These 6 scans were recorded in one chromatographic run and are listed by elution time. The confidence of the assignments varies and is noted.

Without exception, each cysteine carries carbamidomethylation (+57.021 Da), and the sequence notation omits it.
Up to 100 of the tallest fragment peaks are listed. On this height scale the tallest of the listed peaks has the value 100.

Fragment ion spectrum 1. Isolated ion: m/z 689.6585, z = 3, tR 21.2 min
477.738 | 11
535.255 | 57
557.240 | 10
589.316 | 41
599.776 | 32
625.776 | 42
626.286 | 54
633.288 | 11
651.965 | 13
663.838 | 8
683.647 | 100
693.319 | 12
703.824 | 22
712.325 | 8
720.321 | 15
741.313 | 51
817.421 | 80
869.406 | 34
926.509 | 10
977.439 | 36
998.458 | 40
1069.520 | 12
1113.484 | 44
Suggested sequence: RIGFDLDHDEKDSSYNR - 90%
Intensity explained: 84%; Neutral mass: 2065.954 Da
Fragment matches: b8++ at 477.738 | b9++ at 535.255 | y9++ at 557.240 | b5 at 589.316 | b10++ at 599.776 | y10++ at 625.776 | y5 at 626.286 | b11++ at 663.838 | parent-H2O+++ at 683.647 | b12-H2O++ at 712.325 | y6 at 741.313 | b7 at 817.421 | y7 at 869.406 | y8 at 998.458 | b9 at 1069.520 | y9 at 1113.484

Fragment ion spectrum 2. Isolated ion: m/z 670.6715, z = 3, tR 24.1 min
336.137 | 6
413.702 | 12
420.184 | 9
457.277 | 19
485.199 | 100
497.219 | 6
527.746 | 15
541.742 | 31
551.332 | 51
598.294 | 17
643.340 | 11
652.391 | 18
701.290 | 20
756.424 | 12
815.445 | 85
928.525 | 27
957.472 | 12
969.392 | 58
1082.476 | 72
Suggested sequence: MHVEHGYDLIYTPHVAK - 90%
Intensity explained: 74%; Neutral mass: 2008.993 Da
Fragment matches: b8++ at 485.199 | b4 at 497.219 | b9++ at 541.742 | y5 at 551.332 | y7 at 815.445 | y8 at 928.525 | b8 at 969.392 | b9 at 1082.476

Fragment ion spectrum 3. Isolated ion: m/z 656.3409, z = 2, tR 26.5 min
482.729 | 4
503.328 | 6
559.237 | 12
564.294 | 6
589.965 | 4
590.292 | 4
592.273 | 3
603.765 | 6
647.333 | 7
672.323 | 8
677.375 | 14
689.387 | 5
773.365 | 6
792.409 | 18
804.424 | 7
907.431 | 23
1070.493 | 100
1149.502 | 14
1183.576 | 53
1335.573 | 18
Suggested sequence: KLYDDLNAGFR - 99%
Intensity explained: 69%; Neutral mass: 1310.667 Da
Fragment matches: y5 at 564.294 | parent-H2O++ at 647.333 | y6 at 677.375 | y7 at 792.409 | y8 at 907.431 | y9 at 1070.493 | y10 at 1183.576

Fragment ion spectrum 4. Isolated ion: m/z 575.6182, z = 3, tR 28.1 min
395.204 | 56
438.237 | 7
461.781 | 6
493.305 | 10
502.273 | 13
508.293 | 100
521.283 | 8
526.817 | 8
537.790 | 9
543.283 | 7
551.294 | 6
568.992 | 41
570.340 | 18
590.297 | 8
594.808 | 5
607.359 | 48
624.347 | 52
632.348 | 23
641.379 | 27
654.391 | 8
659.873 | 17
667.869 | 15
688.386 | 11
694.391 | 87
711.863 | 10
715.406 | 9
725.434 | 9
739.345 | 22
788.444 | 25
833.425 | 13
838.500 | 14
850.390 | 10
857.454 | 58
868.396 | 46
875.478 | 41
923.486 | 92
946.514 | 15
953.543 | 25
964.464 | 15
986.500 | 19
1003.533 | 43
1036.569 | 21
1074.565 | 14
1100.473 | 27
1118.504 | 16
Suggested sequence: TKGYASMEYSVIGYR - 90%
Intensity explained: 44%; Neutral mass: 1723.833 Da
Fragment matches: y3 at 395.204 | y4 at 508.293 | b6-H2O at 590.297 | y5 at 607.359 | y6 at 694.391 | b7 at 739.345 | b8-H2O at 850.390 | y7 at 857.454 | b8 at 868.396 | y8 at 986.500 | b10-H2O at 1100.473 | b10 at 1118.504

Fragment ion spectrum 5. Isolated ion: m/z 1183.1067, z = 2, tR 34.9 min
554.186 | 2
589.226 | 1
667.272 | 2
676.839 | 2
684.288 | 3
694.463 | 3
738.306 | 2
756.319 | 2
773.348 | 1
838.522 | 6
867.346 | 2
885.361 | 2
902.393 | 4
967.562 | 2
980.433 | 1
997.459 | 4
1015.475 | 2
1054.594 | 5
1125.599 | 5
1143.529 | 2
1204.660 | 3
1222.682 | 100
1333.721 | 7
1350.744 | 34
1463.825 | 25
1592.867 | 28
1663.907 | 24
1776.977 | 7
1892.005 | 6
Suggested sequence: VCADVDIEIGNFIRVYAPWK - 60% / something else - 40%
Neutral mass: 2364.199 Da
Fragment matches: b7 at 773.348 | b8 at 902.393 | b9-H2O at 997.459 | b9 at 1015.475 | y11-NH3 at 1333.721 | y11 at 1350.744 | y12 at 1463.825 | y13 at 1592.867

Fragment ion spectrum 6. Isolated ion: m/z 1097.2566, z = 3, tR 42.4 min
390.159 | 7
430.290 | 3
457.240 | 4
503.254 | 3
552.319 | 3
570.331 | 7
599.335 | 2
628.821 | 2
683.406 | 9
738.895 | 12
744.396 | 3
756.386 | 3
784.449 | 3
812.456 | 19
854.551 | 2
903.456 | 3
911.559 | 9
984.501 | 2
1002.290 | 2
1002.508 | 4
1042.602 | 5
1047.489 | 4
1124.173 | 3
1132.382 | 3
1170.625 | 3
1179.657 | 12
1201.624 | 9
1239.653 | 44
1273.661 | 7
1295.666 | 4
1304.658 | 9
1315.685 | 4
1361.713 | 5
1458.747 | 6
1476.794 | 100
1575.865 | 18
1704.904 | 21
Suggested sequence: VNDKLLEPYEIATVEVPEAHMGPVVELLGK - 90%
Intensity explained: 79%; Neutral mass: 3288.748 Da
Fragment matches: b4 at 457.240 | internal LEPY at 503.254 | b5-H2O at 552.319 | b5 at 570.331 | b6 at 683.406 | y14++ at 738.895 | b7 at 812.456 | y9 at 911.559 | y10 at 1042.602 | y11 at 1179.657 | b10 at 1201.624 | y23++ at 1239.653 | y24-NH3++ at 1295.666 | y13-H2O at 1361.713 | y14 at 1476.794 | y15 at 1575.865 | y16 at 1704.904

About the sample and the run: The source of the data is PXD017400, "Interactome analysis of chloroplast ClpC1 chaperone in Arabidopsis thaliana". Species: Arabidopsis thaliana. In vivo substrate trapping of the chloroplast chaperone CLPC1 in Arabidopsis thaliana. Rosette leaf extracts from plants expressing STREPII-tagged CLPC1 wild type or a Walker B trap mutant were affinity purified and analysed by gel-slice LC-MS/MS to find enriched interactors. Digestion: trypsin. These spectra were measured on Q Exactive.